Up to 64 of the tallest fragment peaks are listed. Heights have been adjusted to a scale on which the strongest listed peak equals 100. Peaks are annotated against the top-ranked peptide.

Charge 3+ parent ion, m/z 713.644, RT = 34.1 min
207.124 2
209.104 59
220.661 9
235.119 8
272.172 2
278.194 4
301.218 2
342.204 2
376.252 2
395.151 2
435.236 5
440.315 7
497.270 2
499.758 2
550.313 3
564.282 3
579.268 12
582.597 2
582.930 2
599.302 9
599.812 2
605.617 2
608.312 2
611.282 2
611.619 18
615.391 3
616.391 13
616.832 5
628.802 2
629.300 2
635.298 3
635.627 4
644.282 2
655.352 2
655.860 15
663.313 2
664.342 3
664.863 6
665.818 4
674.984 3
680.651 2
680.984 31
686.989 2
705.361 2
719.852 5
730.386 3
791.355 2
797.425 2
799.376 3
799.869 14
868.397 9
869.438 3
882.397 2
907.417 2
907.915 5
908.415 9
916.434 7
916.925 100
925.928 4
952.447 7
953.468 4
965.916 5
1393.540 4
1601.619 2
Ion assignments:
ion	m/z
y2+	278.194
y3+	440.315
y3++	220.661
y5++	342.204
y7++	435.236
y8++	499.758
y9++	564.282
y10++	628.802
y15++	965.916
y15+++	644.282
b2+	209.104
y11-H3PO4++	663.313
y12-H3PO4++	719.852
y13-H3PO4++	799.869
y14-H3PO4++	868.397
y15-H3PO4++	916.925
y16-H3PO4++	952.447
precursor-H3PO4+++	680.984
int. PH-CO	207.124
int. PH	235.119
int. PHC(+57.02)	395.151
y10++ iso1	629.300
Proposed sequence: HAPHC(+57.02)LS(+79.97)EEEGEQDR(+6.02)PR(+6.02) (0.99)
Calculated monoisotopic mass: 2137.9039 Da | Share of listed intensity explained: 61% | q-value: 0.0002 | Protein match: DnaJ homolog subfamily B member 6 (DNAJB6, O75190) | Measured neutral mass: 2137.910 Da | Order not fixed by the main ion series: H1-A2, P3-S7, G11-E12, Q13-D14, P16-R17

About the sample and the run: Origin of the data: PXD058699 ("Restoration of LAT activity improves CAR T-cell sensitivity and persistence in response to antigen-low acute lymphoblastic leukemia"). Origin (species): Homo sapiens. Sample details: strain: Jurkat (CD22BBz CAR clone) co-incubated with NALM6; material: cells; time: 15 min co-incubation; extract: phosphopeptides (TiO2 and Fe-NTA enrichment); fraction: high pH fraction 11. Enzymatic digestion was performed using trypsin. Mass spectrometer: Q Exactive HF-X. Fragmentation method: HCD.